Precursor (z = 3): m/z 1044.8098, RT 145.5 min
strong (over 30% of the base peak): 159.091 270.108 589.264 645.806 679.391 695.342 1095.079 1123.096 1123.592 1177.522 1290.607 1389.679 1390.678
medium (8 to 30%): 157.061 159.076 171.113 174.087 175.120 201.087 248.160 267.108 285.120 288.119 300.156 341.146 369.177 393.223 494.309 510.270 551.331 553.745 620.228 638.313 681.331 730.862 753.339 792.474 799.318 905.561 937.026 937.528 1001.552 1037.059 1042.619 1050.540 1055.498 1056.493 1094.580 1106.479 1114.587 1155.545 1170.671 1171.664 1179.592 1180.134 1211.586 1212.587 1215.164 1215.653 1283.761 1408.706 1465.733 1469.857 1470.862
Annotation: 285.120: b3 | 1056.493: b10-H2O | 267.108: b3-H2O | 620.228: b6 | 753.339: y6 | 638.313: y5 | 248.160: y2 | 157.061: b2
Matches:
1) [Formyl]-AGQYDGLVELATIC[Carbamidomethyl]ALC[Carbamidomethyl]NDSSLDFNETK: 35%
Observed mass: 3131.408 Da

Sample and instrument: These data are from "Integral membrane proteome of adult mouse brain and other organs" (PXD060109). Sample source (organism): Mus musculus. Recorded for this sample: genotype: wild type; material: skeletal muscle; extract: integral membrane fraction (carbonate-extracted); time: adult. The sample was digested using trypsin.